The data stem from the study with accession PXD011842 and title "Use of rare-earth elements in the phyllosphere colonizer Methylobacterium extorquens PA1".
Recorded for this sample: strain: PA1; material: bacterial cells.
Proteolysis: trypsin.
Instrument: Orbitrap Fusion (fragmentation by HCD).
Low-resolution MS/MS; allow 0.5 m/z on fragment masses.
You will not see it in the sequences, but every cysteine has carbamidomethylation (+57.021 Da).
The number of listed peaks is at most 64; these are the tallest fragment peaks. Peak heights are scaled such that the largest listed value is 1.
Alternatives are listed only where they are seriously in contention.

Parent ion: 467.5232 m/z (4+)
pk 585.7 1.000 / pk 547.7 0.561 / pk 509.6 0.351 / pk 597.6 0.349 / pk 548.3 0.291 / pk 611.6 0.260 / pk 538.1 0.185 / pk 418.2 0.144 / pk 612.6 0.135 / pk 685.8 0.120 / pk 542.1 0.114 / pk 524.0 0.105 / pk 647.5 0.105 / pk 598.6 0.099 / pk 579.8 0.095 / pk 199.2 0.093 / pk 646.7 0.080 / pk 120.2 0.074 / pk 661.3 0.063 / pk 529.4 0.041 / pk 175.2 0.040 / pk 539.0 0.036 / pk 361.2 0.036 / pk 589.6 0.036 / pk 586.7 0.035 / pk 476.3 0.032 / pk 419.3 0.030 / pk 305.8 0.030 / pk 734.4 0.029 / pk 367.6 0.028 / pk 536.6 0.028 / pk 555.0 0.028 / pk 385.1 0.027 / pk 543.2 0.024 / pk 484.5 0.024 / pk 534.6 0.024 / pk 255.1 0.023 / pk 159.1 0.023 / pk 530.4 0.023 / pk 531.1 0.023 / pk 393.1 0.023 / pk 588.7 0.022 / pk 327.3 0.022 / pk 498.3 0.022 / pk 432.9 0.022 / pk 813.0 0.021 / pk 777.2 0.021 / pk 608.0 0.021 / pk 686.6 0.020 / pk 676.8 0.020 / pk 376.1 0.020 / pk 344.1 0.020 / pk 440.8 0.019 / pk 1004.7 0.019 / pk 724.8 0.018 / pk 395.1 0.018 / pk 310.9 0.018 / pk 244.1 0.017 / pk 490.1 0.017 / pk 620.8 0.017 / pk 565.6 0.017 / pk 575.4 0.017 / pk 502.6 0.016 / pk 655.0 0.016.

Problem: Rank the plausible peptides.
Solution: LIDRPIRPLFVEGWR, 99%

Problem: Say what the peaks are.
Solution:
  585.7 y14+++
  547.7 y13+++
  509.6 y12+++
  611.6 b10++
  538.1 b9++
  418.2 y3
  685.8 y11++
  199.2 a2
  120.2 immonium F
  175.2 y1
  361.2 y2
  419.3 y3 isotope
  159.1 immonium W
  498.3 b4
  432.9 b7++

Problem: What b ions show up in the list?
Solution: b4, b7, b9 and b10.

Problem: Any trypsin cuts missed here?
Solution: No.

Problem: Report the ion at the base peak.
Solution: The ion y14+++ accounts for m/z 585.7: the last 14 residues (IDRPIRPLFVEGWR), charge 3+.